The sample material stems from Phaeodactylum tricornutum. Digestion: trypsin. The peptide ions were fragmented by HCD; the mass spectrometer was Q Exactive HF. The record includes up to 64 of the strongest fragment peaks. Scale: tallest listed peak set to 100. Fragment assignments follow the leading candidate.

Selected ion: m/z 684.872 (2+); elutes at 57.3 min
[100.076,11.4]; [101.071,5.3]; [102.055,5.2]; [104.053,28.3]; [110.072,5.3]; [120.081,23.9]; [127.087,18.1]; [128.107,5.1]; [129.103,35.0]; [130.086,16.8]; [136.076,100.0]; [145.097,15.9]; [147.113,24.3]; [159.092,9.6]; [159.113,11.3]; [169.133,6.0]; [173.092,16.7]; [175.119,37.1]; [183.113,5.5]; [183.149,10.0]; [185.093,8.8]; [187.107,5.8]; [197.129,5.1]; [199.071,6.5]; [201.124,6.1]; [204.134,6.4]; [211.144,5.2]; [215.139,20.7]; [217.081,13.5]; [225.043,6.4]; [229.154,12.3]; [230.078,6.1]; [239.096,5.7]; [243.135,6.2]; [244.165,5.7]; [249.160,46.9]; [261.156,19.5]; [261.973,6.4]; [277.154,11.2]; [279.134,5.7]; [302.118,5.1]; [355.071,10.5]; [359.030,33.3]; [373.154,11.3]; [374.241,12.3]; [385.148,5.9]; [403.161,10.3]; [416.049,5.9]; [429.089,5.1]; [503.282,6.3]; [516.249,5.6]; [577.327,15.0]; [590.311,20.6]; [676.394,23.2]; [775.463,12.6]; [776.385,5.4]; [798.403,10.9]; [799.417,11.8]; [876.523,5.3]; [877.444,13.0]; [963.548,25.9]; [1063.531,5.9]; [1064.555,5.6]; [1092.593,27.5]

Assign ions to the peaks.
* 175.119 = y1
* 577.327 = y5
* 676.394 = y6
* 775.463 = y7
* 876.523 = y8
* 963.548 = y9
* 1092.593 = y10
* 277.154 = b2
* 249.160 = a2
* 102.055 = Imm-E
* 136.076 = Imm-Y

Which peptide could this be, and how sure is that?
YLESTVVTTLSR [confident]
Probable second peptide in the scan: ATMSVTWSELNK, charge 2, m/z 683.84; its peaks: y1 147.113, b2 173.092, y2 261.156, y3 374.241, y4 503.282, y5 590.311, y7 877.444